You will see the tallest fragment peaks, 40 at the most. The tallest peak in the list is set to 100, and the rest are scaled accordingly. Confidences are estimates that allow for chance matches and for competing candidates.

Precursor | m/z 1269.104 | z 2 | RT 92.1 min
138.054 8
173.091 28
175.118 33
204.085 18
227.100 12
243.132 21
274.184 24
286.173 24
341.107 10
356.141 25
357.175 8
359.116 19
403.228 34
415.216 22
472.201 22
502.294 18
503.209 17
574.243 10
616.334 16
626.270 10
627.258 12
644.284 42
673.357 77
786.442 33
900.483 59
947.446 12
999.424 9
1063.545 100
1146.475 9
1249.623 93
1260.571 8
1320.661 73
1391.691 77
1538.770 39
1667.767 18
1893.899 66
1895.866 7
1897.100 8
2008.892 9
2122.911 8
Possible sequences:
1. TAIENDPEEFAAWYNLGNVEVR [99%]
Molecular formula: C113H165N29O38
Calculated mass: 2536.1870 Da
Intensity explained: 93%
Bonds covered: 17 of 21
Observed mass: 2536.193 Da
Order taken from the database: T1-A2, N5-D6, P7-E9
Labelled peaks:
138.054 8 ?
173.091 28 b2
175.118 33 y1
204.085 18 ?
227.100 12 int. PE
243.132 21 int. IE
274.184 24 y2
286.173 24 b3
341.107 10 int. END-H2O
356.141 25 int. PEE
357.175 8 int. IEN
359.116 19 int. END
403.228 34 y3
415.216 22 b4
472.201 22 int. IEND
502.294 18 y4
503.209 17 int. PEEF
574.243 10 int. PEEFA
616.334 16 y5
626.270 10 b6-H2O
627.258 12 b6-NH3
644.284 42 b6
673.357 77 y6
786.442 33 y7
900.483 59 y8
947.446 12 y16^2+
999.424 9 b9
1063.545 100 y9
1146.475 9 b10
1249.623 93 y10
1260.571 8 parent-NH3^2+
1320.661 73 y11
1391.691 77 y12
1538.770 39 y13
1667.767 18 ?
1893.899 66 y16
1895.866 7 ?
1897.100 8 ?
2008.892 9 ?
2122.911 8 ?

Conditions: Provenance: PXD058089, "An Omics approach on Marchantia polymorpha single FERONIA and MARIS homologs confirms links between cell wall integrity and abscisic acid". The sample was sourced from Marchantia polymorpha. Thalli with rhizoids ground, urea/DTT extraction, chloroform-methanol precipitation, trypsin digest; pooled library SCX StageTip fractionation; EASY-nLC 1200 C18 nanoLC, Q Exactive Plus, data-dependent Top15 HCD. Sample conditions: run type: fraction series; material: thallus with rhizoids; pooled conditions: Tak-1, Tak-2, Mpfer-1, Mpmri-1; extract: strong cation exchange fractionation; fraction: SCX fraction 6. The peptides result from digestion with trypsin. Measured on Q Exactive Plus (HCD).